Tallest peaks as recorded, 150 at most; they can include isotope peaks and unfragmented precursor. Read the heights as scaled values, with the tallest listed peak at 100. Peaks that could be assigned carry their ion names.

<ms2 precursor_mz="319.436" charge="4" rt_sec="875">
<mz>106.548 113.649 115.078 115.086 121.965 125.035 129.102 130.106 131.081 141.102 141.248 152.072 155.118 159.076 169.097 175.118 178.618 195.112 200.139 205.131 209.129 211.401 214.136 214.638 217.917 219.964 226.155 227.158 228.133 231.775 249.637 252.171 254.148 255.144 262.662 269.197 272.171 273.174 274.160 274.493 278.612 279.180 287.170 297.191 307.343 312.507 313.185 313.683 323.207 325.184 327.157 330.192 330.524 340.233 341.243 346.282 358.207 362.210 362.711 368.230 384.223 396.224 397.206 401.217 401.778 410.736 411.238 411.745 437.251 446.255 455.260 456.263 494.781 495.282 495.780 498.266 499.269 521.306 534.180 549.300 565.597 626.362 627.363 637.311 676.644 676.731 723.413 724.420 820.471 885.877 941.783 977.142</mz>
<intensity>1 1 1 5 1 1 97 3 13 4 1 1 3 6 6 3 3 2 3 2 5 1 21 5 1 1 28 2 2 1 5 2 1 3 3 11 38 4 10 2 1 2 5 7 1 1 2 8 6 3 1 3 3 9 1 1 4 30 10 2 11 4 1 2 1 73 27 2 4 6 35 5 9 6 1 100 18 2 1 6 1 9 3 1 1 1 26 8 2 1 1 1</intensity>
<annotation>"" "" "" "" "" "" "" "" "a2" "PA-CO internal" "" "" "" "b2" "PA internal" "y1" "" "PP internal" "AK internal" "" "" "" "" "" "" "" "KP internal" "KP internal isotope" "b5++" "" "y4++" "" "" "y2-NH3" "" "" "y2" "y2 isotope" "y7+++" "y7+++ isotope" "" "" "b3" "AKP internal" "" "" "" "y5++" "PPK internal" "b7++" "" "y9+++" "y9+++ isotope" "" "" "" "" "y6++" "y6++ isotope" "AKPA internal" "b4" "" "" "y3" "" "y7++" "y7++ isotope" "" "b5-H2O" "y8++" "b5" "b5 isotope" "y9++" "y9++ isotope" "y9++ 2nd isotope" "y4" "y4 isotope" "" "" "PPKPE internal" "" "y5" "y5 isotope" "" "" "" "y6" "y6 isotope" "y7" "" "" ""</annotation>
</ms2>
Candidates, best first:
1. SAKPAPPKPEPR (0.99)
PTMs: none
Calculated monoisotopic mass: 1273.7143 Da
Bonds covered: 10 of 11
Protein's organism: Homo sapiens
Residues the ladder does not order: S1-A2

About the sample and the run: Taxonomy: Homo sapiens. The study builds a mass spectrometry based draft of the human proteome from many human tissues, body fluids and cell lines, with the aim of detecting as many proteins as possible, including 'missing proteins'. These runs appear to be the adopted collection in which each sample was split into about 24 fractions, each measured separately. MS/MS fragmentation: HCD.